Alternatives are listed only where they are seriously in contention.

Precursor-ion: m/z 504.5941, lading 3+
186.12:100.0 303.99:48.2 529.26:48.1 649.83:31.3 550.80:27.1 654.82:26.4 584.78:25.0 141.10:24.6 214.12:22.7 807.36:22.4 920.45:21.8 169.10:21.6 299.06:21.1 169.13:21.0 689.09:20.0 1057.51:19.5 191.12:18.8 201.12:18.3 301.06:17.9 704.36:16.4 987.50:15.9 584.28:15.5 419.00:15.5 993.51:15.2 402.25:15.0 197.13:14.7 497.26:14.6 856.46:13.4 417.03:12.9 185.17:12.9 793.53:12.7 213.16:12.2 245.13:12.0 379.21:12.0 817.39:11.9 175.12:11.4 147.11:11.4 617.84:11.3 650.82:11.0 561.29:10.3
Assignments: 175.12 = y1, 186.12 = a2, 214.12 = b2, 379.21 = int IQH, 402.25 = y3, 497.26 = y8-CH4SO++, 529.26 = y8++, 584.28 = y9-H2O++, 584.78 = y9-NH3++, 649.83 = y10++, 807.36 = y6, 856.46 = y7-CH4SO, 920.45 = y7, 993.51 = y8-CH4SO, 1057.51 = y8
Candidates, best first:
1. NVIQHLEM[Oxidation]ELNR | 99%
PTMs: oxidation on M8
Calculated mass: 1510.7562 Da
Mass error: +2.8 ppm
Share of listed intensity explained: 47%
Bond coverage: 6 of 11
From protein: Kinesin-like protein (KIF5C, F6RAG5)
Precursor neutral mass: 1510.760 Da
Order not fixed by the main ion series: N1-V2, I3-Q4, E7-E9, L10-N11

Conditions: Sample from Bos taurus. The proteins had been digested by trypsin. Recorded with HCD fragmentation (instrument: Q Exactive HF).